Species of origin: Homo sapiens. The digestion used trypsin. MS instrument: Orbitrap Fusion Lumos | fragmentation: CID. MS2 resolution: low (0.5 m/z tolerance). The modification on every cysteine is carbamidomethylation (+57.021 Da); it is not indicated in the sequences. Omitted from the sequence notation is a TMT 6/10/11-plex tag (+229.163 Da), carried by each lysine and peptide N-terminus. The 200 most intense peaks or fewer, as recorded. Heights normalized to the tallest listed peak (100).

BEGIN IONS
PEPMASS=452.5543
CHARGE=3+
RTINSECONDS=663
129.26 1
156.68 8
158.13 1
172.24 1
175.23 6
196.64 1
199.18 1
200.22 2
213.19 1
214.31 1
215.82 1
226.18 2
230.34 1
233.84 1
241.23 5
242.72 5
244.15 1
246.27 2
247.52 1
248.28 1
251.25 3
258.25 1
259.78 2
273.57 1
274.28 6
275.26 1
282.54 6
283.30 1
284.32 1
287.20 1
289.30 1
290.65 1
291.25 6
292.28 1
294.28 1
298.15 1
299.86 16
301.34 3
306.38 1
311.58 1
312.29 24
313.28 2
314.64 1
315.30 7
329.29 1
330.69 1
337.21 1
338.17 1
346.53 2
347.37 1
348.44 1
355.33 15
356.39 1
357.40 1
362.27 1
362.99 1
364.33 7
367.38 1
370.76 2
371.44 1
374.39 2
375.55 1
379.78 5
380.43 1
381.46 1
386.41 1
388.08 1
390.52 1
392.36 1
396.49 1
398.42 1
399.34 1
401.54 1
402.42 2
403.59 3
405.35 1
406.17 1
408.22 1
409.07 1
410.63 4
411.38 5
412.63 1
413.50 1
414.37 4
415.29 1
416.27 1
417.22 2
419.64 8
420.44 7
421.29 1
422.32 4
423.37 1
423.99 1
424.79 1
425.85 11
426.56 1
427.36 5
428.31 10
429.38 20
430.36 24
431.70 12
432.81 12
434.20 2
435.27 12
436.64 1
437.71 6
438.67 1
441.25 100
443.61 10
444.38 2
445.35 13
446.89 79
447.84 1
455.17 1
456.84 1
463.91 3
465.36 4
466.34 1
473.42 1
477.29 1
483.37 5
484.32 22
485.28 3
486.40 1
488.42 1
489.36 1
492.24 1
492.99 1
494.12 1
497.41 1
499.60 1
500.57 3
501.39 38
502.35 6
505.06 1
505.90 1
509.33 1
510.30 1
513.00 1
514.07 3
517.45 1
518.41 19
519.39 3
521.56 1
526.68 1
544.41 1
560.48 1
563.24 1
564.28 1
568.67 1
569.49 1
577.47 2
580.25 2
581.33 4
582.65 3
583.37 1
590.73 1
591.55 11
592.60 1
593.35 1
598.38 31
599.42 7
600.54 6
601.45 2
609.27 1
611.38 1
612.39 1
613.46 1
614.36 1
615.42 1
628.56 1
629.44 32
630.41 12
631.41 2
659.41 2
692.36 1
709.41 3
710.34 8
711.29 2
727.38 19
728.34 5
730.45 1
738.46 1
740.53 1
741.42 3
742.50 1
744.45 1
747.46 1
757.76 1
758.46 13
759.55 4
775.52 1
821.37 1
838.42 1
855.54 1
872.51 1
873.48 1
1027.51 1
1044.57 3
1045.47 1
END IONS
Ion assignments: precursor-H2O+++ (446.89); b3+ (501.39); b4+ (629.44); y5+ (598.38); b2+ (430.36); y2+ (312.29); y4+ (484.32); y6+ (727.38); y5++ (299.86); y6-H2O++ (355.33); b5+ (758.46); b4+ isotope (630.41); b9++ (591.55); y7++ (428.31); y6-NH3+ (710.34); y2++ (156.68); y5+ isotope (599.42); y6++ (364.33); b3+ isotope (502.35); y1+ (175.23); y6+ isotope (728.34); b5++ (379.78); b3-H2O+ (483.37); y3+ (427.36); b7++ (465.36); y5-NH3+ (581.33); b5+ isotope (759.55); y4+ isotope (485.28); y6-H2O+ (709.41); y8++ (463.91); b5-NH3+ (741.42); b8+ (1044.57); b1+ (301.34); y6-NH3+ isotope (711.29); b8+ isotope (1045.47); b5-NH3+ isotope (742.50)
Best match: AEAQENGDHR
Probability: 0.99
Theoretical neutral mass: 1354.6428 Da
Precursor mass error: -1.3 ppm
Protein match: Forkhead box protein K2 (FOXK2, Q01167)
Position in protein: 513-522
Protein's organism: Homo sapiens
Precursor neutral mass: 1354.641 Da